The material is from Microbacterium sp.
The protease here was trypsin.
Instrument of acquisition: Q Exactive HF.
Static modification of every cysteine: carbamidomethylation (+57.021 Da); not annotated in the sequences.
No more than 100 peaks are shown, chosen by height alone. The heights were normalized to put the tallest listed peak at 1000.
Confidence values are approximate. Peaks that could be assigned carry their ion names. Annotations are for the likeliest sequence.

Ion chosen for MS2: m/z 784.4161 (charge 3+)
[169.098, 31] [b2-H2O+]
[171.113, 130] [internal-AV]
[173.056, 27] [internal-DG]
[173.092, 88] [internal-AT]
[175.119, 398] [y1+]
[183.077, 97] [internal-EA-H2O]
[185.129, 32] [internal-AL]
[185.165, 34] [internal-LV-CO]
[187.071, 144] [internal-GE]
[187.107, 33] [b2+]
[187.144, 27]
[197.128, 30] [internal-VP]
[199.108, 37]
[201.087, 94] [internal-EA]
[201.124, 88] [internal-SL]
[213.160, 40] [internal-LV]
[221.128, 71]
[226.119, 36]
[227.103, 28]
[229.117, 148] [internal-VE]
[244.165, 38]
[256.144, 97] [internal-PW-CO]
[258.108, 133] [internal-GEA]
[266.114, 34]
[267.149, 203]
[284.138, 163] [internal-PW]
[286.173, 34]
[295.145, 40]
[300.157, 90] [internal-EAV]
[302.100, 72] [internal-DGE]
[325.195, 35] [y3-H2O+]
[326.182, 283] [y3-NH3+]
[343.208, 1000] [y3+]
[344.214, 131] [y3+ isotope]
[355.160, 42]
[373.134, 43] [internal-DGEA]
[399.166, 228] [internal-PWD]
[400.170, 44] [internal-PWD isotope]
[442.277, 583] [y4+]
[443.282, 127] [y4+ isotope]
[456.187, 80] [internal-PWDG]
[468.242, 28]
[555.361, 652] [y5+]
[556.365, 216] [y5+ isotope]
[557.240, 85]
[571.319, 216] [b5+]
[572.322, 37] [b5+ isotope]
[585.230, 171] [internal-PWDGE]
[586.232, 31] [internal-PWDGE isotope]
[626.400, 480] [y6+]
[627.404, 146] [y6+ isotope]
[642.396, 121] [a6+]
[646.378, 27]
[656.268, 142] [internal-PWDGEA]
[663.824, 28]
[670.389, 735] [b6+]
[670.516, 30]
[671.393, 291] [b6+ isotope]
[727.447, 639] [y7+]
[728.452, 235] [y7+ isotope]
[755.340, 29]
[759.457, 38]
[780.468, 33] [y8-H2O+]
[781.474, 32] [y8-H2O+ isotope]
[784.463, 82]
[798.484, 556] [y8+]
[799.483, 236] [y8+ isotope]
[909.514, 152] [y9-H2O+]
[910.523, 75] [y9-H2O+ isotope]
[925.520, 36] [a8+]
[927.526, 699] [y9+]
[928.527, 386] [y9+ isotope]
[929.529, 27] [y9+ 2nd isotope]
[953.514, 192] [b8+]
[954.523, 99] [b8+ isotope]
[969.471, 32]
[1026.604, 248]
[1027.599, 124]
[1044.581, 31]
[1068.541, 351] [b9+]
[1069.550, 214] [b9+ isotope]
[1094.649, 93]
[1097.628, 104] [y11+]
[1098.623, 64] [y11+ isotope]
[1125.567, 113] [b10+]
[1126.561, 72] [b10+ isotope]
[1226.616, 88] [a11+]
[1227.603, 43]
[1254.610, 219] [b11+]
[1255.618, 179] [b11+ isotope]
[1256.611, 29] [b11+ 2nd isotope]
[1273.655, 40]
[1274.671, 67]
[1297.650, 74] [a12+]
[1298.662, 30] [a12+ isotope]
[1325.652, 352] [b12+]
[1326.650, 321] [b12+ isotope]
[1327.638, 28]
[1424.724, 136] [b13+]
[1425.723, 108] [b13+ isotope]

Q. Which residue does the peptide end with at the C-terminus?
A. That is arginine (R).

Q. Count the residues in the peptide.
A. It contains 22 residues.

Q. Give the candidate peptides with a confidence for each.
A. VSLRDVPWDGEAVEATALVPAR
ID confidence: almost certain, 99%

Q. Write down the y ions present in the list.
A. y1, y3, y4, y5, y6, y7, y8, y9 and y11.

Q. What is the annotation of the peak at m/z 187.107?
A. m/z 187.107 is identified as b2+, representing the first 2 residues (VS), charge 1+.